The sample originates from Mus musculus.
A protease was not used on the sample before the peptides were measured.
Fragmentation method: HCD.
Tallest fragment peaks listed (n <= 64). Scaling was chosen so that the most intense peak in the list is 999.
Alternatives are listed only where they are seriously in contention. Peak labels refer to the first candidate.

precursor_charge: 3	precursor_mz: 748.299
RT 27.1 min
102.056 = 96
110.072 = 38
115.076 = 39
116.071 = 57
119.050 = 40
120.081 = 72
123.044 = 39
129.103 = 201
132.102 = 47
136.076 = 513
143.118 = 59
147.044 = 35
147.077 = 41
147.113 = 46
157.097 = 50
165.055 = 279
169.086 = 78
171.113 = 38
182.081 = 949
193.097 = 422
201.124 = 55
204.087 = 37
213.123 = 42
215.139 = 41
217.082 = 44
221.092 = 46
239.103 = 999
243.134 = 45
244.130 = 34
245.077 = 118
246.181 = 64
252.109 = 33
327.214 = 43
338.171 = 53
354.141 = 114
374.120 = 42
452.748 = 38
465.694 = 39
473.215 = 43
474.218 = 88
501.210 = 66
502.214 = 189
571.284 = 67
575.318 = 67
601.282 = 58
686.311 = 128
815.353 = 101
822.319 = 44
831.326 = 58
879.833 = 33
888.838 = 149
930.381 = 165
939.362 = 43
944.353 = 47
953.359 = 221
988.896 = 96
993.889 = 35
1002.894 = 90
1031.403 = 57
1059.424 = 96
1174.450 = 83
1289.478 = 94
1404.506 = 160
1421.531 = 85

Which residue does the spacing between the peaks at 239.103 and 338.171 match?
The interval measures 99.068 and matches valine (V), residue mass 99.068.

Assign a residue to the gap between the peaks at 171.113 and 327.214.
Observed 156.101, residue mass 156.101, matched to arginine (R).

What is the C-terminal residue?
Y (tyrosine).

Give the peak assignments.
182.081 y1 +Y, 239.103 y2 +G, 338.171 y3 +V, 171.113 b2 +AV, 327.214 b3 +R, 571.284 b5 +ED, 686.311 b6 +D, 815.353 b7 +E, 930.381 b8 +D, 465.694 b8 2+, 1059.424 b9 +E, 1174.450 b10 +D, 1289.478 b11 +D, 1404.506 b12 +D, 831.326 b14 2+ +KE, 888.838 b15 2+ +D, 953.359 b16 2+ +E, 1002.894 b17 2+ +V, 1031.403 b18 2+ +G, 221.092 y2-H2O, 822.319 b14-H2O 2+, 879.833 b15-H2O 2+, 944.353 b16-H2O 2+, 993.889 b17-H2O 2+, 143.118 a2, 129.103 internal VG-CO, 157.097 internal VG, 217.082 internal ED-CO, 244.130 internal DK, 245.077 internal ED, 374.120 internal EDE, 502.214 internal KEDE, 102.056 immonium E, 136.076 immonium Y

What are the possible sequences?
AVREDDEDEDDDKEDEVGY
Conf.: 99%

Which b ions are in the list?
b2, b3, b5, b6, b7, b8, b9, b10, b11, b12, b14, b15, b16, b17 and b18.

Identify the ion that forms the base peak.
m/z 239.103, ion y2, the last 2 residues (GY), charge 1+.